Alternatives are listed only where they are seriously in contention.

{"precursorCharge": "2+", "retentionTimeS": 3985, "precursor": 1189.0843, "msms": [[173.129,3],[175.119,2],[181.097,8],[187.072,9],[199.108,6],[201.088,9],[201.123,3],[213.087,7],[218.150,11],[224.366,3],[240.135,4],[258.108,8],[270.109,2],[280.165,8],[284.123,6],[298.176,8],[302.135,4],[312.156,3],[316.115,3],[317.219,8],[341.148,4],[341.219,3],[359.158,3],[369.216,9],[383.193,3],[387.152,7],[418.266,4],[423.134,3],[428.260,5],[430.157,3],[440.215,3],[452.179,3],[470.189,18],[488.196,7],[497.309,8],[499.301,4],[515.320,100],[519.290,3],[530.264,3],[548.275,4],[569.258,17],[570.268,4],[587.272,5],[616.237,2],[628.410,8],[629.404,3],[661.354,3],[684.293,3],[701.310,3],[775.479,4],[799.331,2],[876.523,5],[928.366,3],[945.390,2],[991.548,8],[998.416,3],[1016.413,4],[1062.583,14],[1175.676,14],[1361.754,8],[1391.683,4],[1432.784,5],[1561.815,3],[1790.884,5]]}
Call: N(deam)AAETVNDEAWLADTFIPTVAK, firm, 98%
Mass error: +2.3 ppm; Matched intensity: 82%; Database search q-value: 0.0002; Residues whose order the peaks leave open: N1-A2, A21-K22
Annotated peaks: 181.097 [internal-PT-H2O], 187.072 [b2], 199.108 [internal-PT], 201.088 [internal-AE], 201.123 [y2-NH3], 218.150 [y2], 258.108 [b3], 280.165 [internal-PTV-H2O], 284.123 [internal-AET-H2O], 298.176 [internal-PTV], 302.135 [internal-AET], 316.115 [internal-DEA], 317.219 [y3], 359.158 [a4], 369.216 [internal-PTVA], 387.152 [b4], 418.266 [y4], 430.157 [internal-NDEA], 470.189 [b5-H2O], 488.196 [b5], 497.309 [y5-H2O], 515.320 [y5], 569.258 [b6-H2O], 587.272 [b6], 628.410 [y6], 684.293 [b7-NH3], 701.310 [b7], 775.479 [y7], 876.523 [y8], 928.366 [b9-NH3], 945.390 [b9], 991.548 [y9], 998.416 [b10-H2O], 1016.413 [b10], 1062.583 [y10], 1175.676 [y11], 1361.754 [y12], 1432.784 [y13], 1561.815 [y14], 1790.884 [y16]

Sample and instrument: The origin of the sample is Streptomyces peucetius subsp. caesius. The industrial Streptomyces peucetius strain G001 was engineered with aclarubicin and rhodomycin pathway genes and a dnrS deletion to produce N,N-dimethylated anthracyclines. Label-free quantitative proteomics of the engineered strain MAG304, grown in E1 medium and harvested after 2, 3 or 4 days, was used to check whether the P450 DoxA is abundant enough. The digesting enzyme was trypsin. Setup: Q Exactive HF, HCD.